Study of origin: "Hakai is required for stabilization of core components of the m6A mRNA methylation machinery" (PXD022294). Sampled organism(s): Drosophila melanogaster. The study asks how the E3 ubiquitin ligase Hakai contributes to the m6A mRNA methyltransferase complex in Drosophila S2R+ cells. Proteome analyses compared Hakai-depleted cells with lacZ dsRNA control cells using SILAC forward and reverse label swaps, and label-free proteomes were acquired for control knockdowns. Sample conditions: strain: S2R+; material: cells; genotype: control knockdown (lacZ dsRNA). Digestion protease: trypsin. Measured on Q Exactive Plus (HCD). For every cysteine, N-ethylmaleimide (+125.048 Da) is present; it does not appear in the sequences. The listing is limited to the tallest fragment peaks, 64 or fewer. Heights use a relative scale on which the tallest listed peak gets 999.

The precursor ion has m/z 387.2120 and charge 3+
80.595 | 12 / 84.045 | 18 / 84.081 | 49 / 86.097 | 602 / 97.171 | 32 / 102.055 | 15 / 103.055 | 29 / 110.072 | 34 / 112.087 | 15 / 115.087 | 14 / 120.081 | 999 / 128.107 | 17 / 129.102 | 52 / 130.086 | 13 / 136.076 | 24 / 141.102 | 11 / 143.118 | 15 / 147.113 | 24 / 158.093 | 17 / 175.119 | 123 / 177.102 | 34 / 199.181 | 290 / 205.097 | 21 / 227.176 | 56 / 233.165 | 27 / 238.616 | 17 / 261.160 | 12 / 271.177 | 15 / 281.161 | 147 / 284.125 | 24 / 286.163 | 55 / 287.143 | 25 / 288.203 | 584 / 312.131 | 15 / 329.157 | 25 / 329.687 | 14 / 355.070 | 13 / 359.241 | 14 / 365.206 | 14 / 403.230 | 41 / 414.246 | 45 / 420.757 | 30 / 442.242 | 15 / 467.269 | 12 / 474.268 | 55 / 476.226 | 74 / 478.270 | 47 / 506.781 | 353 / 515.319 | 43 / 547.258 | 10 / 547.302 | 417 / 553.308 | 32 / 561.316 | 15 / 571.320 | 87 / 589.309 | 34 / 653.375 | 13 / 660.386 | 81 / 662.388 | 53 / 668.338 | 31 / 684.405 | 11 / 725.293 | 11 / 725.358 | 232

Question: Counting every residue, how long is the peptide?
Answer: The peptide has 10 residues.

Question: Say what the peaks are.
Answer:
| m/z | ion |
|---|---|
| 175.119 | y1 +R |
| 288.203 | y2 +I |
| 403.230 | y3 +D |
| 474.268 | y4 +A |
| 571.320 | y5 +P |
| 286.163 | y5(2+) |
| 684.405 | y6 +I |
| 420.757 | y7(2+) +R |
| 478.270 | y8(2+) +D |
| 506.781 | y9(2+) +G |
| 205.097 | b2 +FG |
| 476.226 | b4 +DR |
| 238.616 | b4(2+) |
| 589.309 | b5 +I |
| 158.093 | y1-NH3 |
| 271.177 | y2-NH3 |
| 553.308 | y5-H2O |
| 177.102 | a2 |
| 561.316 | a5 |
| 284.125 | internal PAD |
| 329.157 | internal GDR |
| 442.242 | internal GDRI |
| 86.097 | immonium L/I |
| 112.087 | immonium R-NH3 |
| 120.081 | immonium F |

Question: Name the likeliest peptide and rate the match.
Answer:
* FGDRIPADIR (0.99)

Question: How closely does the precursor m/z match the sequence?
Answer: With a calculated m/z of 387.2121, the error comes to -0.3 ppm.

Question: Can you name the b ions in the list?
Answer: b2, b4 and b5.

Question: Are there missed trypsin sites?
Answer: The sequence shows 1: after R4.

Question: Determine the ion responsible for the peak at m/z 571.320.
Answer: You are looking at y5 at m/z 571.320, which corresponds to the last 5 residues (PADIR), charge 1+.